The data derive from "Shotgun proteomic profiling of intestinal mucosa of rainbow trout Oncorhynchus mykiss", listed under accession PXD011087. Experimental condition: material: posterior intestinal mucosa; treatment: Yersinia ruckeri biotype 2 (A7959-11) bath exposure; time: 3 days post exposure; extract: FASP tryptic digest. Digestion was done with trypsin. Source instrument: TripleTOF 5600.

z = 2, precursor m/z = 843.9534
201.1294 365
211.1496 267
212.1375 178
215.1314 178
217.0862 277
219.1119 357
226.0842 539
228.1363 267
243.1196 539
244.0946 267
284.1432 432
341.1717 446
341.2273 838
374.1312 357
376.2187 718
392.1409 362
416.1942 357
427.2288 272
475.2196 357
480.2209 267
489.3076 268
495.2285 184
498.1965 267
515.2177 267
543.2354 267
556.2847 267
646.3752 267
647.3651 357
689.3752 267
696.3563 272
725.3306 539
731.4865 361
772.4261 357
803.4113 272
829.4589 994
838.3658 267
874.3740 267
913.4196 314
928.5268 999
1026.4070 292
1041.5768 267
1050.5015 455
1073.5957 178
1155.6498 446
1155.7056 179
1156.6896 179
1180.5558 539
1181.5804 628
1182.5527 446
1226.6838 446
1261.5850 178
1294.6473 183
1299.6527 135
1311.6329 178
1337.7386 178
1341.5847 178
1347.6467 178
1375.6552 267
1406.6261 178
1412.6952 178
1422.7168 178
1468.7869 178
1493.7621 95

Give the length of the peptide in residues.
The peptide has 15 residues.

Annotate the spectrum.
376.2187 y3
489.3076 y4
772.4261 y6
829.4589 y7
928.5268 y8
1155.6498 y10
1226.6838 y11
1468.7869 y13
219.1119 b2
1337.7386 y12-NH3
515.2177 b5-NH3
1181.5804 b11-NH3
1294.6473 b12-NH3
1422.7168 b13-NH3
427.2288 internal-QANI

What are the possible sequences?
FANQANIVGPWIQTK (almost certain)

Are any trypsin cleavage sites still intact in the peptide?
There are none.

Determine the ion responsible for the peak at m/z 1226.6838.
The peak at m/z 1226.6838 is the ion y11, which here means the last 11 residues (ANIVGPWIQTK), charge 1+.

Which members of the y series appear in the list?
y3, y4, y6, y7, y8, y10, y11 and y13.